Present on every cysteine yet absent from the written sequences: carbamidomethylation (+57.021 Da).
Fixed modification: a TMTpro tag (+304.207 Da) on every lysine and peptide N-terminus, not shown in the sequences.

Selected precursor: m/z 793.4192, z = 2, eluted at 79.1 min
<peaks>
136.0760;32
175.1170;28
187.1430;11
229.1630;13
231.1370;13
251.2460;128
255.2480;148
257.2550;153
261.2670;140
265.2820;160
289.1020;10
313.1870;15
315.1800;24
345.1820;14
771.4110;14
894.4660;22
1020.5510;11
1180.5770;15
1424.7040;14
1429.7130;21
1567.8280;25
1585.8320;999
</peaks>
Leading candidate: TCGAVTLYPSGR
Estimated confidence: very likely, 90%
Close rivals: -
Formula: C62[13C]7H113N17[15N]2O21S
Matched intensity: 55%
Bonds covered: 4 of 11
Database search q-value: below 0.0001
Order not fixed by the main ion series: G3-T6, L7-G11
Explained peaks: 136.0760 (immonium Y) | 175.1170 (y1) | 894.4660 (b6) | 1020.5510 (y10) | 1180.5770 (y11) | 1585.8320 (prec)

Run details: The biological source of the sample is Cricetulus griseus. Sample details: run type: fraction series; strain: CHO-K1 GS; material: cells; extract: tryptic peptides, high pH reversed-phase fraction; fraction: fraction 3. Digestion protease: trypsin. MS used: timsTOF Pro.